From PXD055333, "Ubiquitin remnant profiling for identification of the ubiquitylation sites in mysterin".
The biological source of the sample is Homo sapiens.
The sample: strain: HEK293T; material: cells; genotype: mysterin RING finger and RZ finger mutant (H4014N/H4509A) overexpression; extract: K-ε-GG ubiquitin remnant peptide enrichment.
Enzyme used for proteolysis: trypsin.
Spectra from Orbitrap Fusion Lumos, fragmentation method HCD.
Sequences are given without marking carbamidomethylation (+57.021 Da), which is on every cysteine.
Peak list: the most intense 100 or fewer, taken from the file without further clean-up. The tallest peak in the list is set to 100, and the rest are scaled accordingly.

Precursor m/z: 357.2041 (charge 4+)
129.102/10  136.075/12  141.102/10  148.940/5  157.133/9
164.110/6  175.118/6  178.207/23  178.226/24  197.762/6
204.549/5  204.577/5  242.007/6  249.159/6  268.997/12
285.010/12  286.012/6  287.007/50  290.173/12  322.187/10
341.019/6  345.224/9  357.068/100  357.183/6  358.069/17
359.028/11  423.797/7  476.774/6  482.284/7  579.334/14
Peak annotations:
ion	m/z
y5+	579.334
y5++	290.173
imm. Y	136.075
y3+	345.224
y4+	482.284
y1+	175.118
Shortlist:
1) VTK[GG]QYLPHVAR | probable
Chemical formula: C64H104N20O17 | Error: -1.1 ppm | Cleavages seen: 4 of 10 | Protein: Surfeit locus protein 4 (SURF4, O15260) | Position in protein: 20-30 | Stretches of unproven order: V1-L6, V9-A10